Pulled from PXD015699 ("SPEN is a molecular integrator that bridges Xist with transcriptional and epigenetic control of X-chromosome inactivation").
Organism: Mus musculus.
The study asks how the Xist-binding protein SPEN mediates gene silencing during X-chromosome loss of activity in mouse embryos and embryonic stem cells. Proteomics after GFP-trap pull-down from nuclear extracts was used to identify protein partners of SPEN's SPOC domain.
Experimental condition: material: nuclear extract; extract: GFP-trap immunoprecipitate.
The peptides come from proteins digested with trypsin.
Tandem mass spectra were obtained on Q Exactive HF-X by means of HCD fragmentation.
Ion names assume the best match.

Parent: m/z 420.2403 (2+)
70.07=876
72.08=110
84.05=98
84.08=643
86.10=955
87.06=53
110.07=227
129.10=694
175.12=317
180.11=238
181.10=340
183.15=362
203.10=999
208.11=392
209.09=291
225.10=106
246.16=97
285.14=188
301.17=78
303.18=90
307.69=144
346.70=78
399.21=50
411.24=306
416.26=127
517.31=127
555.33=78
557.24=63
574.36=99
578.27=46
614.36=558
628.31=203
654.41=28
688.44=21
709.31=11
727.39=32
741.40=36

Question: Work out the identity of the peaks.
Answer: {"imm(P)": 70.07, "imm(Q-NH3)": 84.05, "imm(L/I)": 86.10, "y1": 175.12, "b2-H2O": 208.11, "b2-NH3": 209.09, "y2": 303.18, "y5²⁺": 307.69, "prec-H2O²⁺": 411.24, "y3": 416.26, "y4": 517.31, "y5": 614.36}

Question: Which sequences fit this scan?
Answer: QPPTLQR
Est. probability: 98%
Alternative assignments: -

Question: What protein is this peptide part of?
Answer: Methylcytosine dioxygenase TET2 (Tet2, Q4JK59), residues 1440 to 1446.